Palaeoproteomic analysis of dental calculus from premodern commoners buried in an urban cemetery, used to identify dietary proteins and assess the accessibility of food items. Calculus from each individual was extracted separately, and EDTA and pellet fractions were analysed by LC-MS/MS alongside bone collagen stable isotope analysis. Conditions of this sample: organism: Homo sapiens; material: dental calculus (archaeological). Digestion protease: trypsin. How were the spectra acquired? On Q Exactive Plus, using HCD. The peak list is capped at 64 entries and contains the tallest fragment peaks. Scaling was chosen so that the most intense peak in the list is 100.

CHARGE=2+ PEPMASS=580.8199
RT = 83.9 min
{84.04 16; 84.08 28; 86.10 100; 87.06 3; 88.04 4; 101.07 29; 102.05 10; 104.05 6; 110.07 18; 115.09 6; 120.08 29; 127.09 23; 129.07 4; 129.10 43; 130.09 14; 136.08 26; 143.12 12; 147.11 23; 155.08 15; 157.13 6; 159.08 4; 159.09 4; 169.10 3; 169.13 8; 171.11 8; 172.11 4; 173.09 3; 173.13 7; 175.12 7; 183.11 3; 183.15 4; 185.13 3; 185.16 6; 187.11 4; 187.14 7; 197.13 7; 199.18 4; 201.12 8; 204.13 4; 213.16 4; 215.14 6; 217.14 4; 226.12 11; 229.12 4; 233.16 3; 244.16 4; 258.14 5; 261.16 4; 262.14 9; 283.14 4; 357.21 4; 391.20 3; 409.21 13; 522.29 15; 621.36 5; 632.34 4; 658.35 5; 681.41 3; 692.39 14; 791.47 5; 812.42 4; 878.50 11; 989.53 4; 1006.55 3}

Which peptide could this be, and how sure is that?
1) GPQSVAVLFDK: 0.99

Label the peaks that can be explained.
84.04 is immonium Q-NH3 | 84.08 is immonium K-NH3 | 86.10 is immonium L/I | 88.04 is immonium D | 101.07 is immonium Q | 120.08 is immonium F | 127.09 is a2 | 129.10 is y1-H2O | 130.09 is y1-NH3 | 143.12 is internal VA-CO | 147.11 is y1 | 155.08 is b2 | 169.10 is internal SV-H2O | 171.11 is internal VA | 185.16 is internal VL-CO | 187.11 is internal SV | 213.16 is internal VL | 226.12 is internal PQ | 233.16 is internal LF-CO | 258.14 is internal SVA | 261.16 is internal LF | 262.14 is y2 | 283.14 is b3 | 357.21 is internal SVAV | 391.20 is y3-H2O | 409.21 is y3 | 522.29 is y4 | 621.36 is y5 | 692.39 is y6 | 878.50 is y8 | 989.53 is y9-NH3 | 1006.55 is y9

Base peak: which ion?
m/z 86.10 = immonium L/I; the immonium ion of leucine or isoleucine.

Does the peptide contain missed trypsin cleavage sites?
Zero.

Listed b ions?
b2 and b3.